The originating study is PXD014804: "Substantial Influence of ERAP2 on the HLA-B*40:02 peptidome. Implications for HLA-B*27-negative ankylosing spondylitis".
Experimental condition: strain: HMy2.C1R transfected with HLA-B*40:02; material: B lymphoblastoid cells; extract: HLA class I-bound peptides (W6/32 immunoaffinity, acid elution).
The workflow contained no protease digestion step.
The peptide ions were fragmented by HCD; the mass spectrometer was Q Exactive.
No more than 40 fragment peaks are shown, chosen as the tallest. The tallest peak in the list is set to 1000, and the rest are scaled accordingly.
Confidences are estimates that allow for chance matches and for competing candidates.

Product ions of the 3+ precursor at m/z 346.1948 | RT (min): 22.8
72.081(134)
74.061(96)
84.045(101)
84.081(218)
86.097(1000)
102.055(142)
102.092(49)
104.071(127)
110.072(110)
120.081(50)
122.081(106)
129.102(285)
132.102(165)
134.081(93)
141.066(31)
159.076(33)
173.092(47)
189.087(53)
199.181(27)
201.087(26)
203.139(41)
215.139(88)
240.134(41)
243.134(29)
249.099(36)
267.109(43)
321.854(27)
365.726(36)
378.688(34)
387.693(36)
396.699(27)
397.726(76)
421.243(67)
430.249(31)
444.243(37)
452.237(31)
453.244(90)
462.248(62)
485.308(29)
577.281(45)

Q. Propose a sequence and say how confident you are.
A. LETSKM(ox)KAL, 95%

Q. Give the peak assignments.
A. 132.102 (y1); 203.139 (y2); 397.726 (y7^2); 462.248 (y8^2); 243.134 (b2); 453.244 (b8^2); 365.726 (y7-64^2); 430.249 (y8-64^2); 215.139 (a2); 189.087 (int. TS); 74.061 (imm. T); 84.045 (imm. E-18); 84.081 (imm. K-17); 86.097 (imm. L/I); 102.055 (imm. E)

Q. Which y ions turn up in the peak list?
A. y1, y2, y7 and y8.

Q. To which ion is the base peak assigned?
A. m/z 86.097 corresponds to imm. L/I, i.e. the immonium ion of leucine or isoleucine.

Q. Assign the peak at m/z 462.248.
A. The signal at m/z 462.248 is annotated y8^2: the last 8 residues (ETSKMKAL), charge 2+.